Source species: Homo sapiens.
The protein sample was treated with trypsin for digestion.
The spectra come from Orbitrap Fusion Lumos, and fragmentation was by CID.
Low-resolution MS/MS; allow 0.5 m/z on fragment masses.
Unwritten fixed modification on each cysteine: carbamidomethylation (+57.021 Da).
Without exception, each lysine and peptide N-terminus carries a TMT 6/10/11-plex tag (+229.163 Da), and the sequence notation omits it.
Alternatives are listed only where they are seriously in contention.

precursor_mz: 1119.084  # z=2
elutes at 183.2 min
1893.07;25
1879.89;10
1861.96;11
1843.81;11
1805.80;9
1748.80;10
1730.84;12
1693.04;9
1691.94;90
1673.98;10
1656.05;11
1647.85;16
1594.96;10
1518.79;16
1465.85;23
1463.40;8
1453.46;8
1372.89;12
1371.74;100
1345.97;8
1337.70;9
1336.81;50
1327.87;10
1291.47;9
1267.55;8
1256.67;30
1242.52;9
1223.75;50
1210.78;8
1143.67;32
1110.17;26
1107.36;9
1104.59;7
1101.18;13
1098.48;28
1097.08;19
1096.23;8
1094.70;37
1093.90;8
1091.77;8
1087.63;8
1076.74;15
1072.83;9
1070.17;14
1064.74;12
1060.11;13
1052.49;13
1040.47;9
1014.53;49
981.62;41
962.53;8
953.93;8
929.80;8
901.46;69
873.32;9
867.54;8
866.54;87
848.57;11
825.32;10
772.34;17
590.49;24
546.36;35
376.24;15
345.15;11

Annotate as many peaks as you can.
b(1) at 345.15 | y(1) at 376.24 | b(3) at 546.36 | y(3) at 590.49 | b(5) at 772.34 | y(5)-H2O at 848.57 | y(5) at 866.54 | y(5) isotope at 867.54 | b(6) at 901.46 | y(6) at 981.62 | b(7) at 1014.53 | y(7)-H2O at 1076.74 | y(7) at 1094.70 | precursor-H2O 2+ at 1110.17 | b(8) at 1143.67 | y(8) at 1223.75 | b(9) at 1256.67 | y(9) at 1336.81 | y(9) isotope at 1337.70 | b(10) at 1371.74 | b(10) isotope at 1372.89 | y(10) at 1465.85 | b(11) at 1518.79 | y(11) at 1594.96 | b(12) at 1647.85 | y(12)-H2O at 1673.98 | y(12) at 1691.94 | y(12) isotope at 1693.04 | b(13)-H2O at 1730.84 | b(13) at 1748.80 | b(14) at 1861.96 | y(14) at 1893.07

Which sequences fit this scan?
DSNPEEIEIDFETLK (firm)

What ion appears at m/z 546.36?
For m/z 546.36, the assignment is b(3): the first 3 residues (DSN), charge 1+.